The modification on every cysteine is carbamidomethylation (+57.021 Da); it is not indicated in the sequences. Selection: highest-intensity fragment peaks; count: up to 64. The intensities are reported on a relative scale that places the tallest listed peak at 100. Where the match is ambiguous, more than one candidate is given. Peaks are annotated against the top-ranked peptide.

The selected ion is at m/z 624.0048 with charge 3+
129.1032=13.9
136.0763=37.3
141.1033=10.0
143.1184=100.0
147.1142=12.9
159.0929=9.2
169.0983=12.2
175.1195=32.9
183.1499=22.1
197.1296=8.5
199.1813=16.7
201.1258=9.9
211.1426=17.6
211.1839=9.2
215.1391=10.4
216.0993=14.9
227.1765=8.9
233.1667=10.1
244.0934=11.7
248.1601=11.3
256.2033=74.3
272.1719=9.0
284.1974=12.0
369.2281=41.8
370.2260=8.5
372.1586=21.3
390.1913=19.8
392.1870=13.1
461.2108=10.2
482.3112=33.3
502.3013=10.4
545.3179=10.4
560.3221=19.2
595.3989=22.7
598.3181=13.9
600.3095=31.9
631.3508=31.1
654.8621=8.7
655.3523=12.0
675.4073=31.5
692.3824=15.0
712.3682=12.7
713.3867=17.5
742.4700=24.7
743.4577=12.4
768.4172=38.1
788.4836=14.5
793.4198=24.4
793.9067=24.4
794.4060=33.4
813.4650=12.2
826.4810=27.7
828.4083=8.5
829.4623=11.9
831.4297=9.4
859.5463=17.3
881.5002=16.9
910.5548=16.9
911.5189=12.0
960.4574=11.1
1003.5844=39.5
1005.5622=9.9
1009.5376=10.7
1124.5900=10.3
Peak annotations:
369.2281	y3
482.3112	y4
175.1195	y1
742.4700	y6
595.3989	y5
910.5548	y8
960.4574	b9
272.1719	y2
Best match: VDSM(ox)PLTEAPAFILPPR
Estimated confidence: high
Molecular formula: C85H136N20O25S
Share of listed intensity explained: 15%
Bond coverage: 7 of 16
Species: Homo sapiens
Measured neutral mass: 1868.993 Da
Order taken from the database: V1-A9, P10-A11

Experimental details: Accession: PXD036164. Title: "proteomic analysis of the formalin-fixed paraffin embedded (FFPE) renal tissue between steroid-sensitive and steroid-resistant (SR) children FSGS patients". The biological source of the sample is Homo sapiens. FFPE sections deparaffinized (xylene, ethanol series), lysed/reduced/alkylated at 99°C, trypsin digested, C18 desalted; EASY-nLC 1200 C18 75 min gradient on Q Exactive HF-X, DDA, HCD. The sample: material: kidney biopsy, formalin-fixed paraffin-embedded; clinical group: focal segmental glomerulosclerosis (children). Proteolytic enzyme: trypsin. Fragment ions were generated by HCD.